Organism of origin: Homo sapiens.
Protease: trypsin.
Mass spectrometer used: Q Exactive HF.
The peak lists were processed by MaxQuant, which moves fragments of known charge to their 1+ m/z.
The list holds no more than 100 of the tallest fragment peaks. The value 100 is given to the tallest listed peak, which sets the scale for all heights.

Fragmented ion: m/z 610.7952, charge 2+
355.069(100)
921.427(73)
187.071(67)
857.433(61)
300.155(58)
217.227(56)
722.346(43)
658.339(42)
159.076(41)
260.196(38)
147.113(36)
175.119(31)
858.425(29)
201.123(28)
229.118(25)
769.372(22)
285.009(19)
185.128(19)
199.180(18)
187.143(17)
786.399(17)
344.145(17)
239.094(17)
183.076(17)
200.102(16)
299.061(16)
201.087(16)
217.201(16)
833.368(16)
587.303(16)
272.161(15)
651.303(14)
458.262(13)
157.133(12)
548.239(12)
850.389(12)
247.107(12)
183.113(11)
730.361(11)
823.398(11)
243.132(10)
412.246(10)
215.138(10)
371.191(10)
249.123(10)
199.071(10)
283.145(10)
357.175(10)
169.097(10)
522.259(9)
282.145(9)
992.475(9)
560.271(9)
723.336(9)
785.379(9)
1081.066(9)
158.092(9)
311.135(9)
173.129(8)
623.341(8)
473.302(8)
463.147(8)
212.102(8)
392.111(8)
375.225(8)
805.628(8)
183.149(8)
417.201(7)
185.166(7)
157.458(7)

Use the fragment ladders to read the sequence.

For precursor m/z 610.7952 and charge 2+: neutral mass 1219.576 Da.

y series, C-terminal end first, starting from the mass of water plus a proton (19.018):
y1 147.113: +128.095 = K
y2 260.196: +113.083 = L/I
y3 375.225: +115.029 = D
y4 522.259: +147.034 = M(+15.99)
y5 651.303: +129.044 = E
y6 722.346: +71.043 = A
y7 850.389: +128.043 = Q
y8 921.427: +71.038 = A
Going from the last y ion to the whole peptide (MH+): 299.16 = perhaps L/I + W (order unknown)

b series, N-terminal residue first, counted from a proton (1.007):
b 187.071: +186.064 = perhaps W, or A + D, or E + G (order unknown)
b 300.155: +113.084 = L/I
b 371.191: +71.036 = A

The steps fix [186.064]LAQAEM[+15.9949]DLK, where a mass stands for residues that they leave open. Any L could be I.

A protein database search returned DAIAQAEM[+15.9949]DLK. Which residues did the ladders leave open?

- DA: calculated 186.064, observed 186.064
Its calculated mass is 1219.575 Da, and the precursor gives 1219.576.

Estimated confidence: 0.99
Peak assignments:
| m/z | ion |
|---|---|
| 147.11 | y1 +K |
| 260.20 | y2 +L |
| 375.23 | y3 +D |
| 522.26 | y4 +M[+15.9949] |
| 651.30 | y5 +E |
| 722.35 | y6 +A |
| 850.39 | y7 +Q |
| 921.43 | y8 +A |
| 187.07 | b2 +DA |
| 300.16 | b3 +I |
| 371.19 | b4 +A |
| 458.26 | y4-CH4SO |
| 587.30 | y5-CH4SO |
| 658.34 | y6-CH4SO |
| 786.40 | y7-CH4SO |
| 833.37 | y7-NH3 |
| 857.43 | y8-CH4SO |
| 282.15 | b3-H2O |
| 159.08 | a2 |
| 272.16 | a3 |
| 392.11 | int. EM[+15.9949]D |
| 463.15 | int. AEM[+15.9949]D |